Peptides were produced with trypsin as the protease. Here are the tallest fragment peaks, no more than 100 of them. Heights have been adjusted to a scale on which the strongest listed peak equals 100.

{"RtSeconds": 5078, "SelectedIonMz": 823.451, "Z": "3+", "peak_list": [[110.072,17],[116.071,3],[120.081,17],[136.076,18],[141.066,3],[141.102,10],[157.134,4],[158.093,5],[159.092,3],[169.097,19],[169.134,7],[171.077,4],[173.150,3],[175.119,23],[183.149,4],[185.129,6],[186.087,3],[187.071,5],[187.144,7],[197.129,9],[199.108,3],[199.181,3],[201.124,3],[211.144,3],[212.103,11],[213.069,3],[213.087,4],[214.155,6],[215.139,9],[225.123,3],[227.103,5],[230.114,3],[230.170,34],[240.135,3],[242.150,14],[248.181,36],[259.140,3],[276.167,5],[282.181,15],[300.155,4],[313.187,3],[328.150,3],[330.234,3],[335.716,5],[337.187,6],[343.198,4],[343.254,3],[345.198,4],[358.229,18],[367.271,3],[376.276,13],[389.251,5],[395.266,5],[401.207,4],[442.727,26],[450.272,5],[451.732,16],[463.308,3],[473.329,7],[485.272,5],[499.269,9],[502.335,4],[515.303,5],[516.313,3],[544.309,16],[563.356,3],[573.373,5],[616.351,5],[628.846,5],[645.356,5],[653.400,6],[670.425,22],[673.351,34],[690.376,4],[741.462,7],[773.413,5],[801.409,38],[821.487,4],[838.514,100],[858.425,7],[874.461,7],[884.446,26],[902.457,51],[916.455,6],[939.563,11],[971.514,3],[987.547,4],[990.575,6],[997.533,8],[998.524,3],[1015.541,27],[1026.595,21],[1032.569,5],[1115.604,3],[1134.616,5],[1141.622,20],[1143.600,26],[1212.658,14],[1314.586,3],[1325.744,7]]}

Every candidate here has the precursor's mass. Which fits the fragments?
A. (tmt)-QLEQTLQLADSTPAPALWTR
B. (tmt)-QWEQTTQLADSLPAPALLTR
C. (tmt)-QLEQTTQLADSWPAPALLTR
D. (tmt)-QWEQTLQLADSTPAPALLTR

Answer: D
Matched fragment ions of the b and y series: 3 for A, 14 for B, 10 for C and 21 for D.

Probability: 0.99
Matched peaks: y1 +R = 175.119, y2 +T = 276.167, y3 +L = 389.251, y4 +L = 502.335, y5 +A = 573.373, y6 +P = 670.425, y6++ = 335.716, y7 +A = 741.462, y8 +P = 838.514, y9 +T = 939.563, y10 +S = 1026.595, y11 +D = 1141.622, y12 +A = 1212.658, y13 +L = 1325.744, b1 +(tmt)-Q = 358.229, b2 +W = 544.309, b3 +E = 673.351, b4 +Q = 801.409, b5 +T = 902.457, b6 +L = 1015.541, b7 +Q = 1143.600, y1-NH3 = 158.093, y2-NH3 = 259.140, y6-NH3 = 653.400, y8-NH3 = 821.487, b5-H2O = 884.446, b6-H2O = 997.533, b6-NH3 = 998.524, a1 = 330.234, a2 = 516.313, a3 = 645.356, a4 = 773.413, a5 = 874.461, a6 = 987.547, a7 = 1115.604, int(PA-CO) = 141.102, int(LA-CO) = 157.134, int(PA) = 169.097, int(LA) = 185.129, int(AD) = 187.071, int(TL-CO) = 187.144, int(TL-H2O) = 197.129, int(TP) = 199.108, int(QT-H2O) = 212.103, int(LQ-CO) = 214.155, int(TL) = 215.139, int(QT) = 230.114, int(APA) = 240.135, int(LQ) = 242.150, int(PAL) = 282.181, int(LAD) = 300.155, int(QLA) = 313.187, int(PAPA) = 337.187, int(QTL) = 343.198, int(PALL) = 395.266, int(PAPAL) = 450.272, int(PAPALL) = 563.356, immonium W = 159.092, whole tag = 230.170